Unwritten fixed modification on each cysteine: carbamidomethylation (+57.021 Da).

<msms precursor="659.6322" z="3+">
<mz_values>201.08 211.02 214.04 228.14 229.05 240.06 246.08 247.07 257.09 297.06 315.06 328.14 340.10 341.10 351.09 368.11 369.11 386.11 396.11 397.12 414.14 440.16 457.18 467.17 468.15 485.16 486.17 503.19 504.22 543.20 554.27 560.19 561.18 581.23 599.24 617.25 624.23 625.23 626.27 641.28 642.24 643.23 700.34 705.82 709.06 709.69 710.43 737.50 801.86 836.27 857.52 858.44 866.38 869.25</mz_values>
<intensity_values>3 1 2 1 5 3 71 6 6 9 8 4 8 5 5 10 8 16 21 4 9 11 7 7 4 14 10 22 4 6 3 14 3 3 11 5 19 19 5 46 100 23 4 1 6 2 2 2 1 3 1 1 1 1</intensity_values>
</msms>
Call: M(ox)YSYDDTDIGLEPGSGLK
Chance of being right: 0.60
Other contenders: TVWPDETM(ox)GPFGPQDQR (0.10); something unlisted (0.30)
More than one peptide fits the precursor and some of the fragments.
Neutral mass: 1975.875 Da
Peak annotations under the best match:
- y9, 857.52
- y14(2+), 709.06
- b6(2+), 396.11
- b12(2+), 710.43
- y4-H2O, 386.11
- y13-H2O(2+), 642.24

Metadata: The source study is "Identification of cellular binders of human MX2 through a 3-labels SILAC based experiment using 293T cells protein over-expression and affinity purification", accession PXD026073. In terms of species, the sample is from Homo sapiens. Sample conditions: strain: 293T; material: cell lysate; extract: streptavidin affinity purification. Proteolytic enzyme: trypsin. Instrument of acquisition: LTQ Orbitrap Velos. MS2 resolution: low (0.5 m/z tolerance).